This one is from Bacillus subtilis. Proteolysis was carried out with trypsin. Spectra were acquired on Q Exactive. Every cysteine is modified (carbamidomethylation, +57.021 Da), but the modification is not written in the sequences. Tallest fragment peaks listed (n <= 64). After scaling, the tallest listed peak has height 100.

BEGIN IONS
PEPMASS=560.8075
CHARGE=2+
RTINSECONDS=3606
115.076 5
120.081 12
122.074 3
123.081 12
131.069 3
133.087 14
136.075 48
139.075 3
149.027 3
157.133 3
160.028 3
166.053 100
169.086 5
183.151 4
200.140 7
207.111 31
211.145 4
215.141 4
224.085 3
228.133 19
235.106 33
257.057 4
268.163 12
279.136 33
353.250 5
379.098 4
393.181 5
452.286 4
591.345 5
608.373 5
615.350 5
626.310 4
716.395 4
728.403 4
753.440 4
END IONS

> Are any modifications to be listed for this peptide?
Yes. Mods: oxidation on M10.

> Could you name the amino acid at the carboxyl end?
M = methionine.

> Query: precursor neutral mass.
1119.600 Da, which is the difference m/z − 1.00728 multiplied by 2.

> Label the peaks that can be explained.
Y immonium = 136.075 | y1 = 166.053 | int(LN-CO) = 200.140 | a2 = 207.111 | int(PL) = 211.145 | int(LN) = 228.133 | b2 = 235.106 | int(LGP) = 268.163 | y2 = 279.136 | y3 = 393.181 | b6 = 615.350 | y6 = 716.395

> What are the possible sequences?
YALGPLLNIM[Oxidation]
Confidence: 99%

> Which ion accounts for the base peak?
m/z 166.053: y1, the last residue (M), charge 1+.

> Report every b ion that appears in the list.
b2 and b6.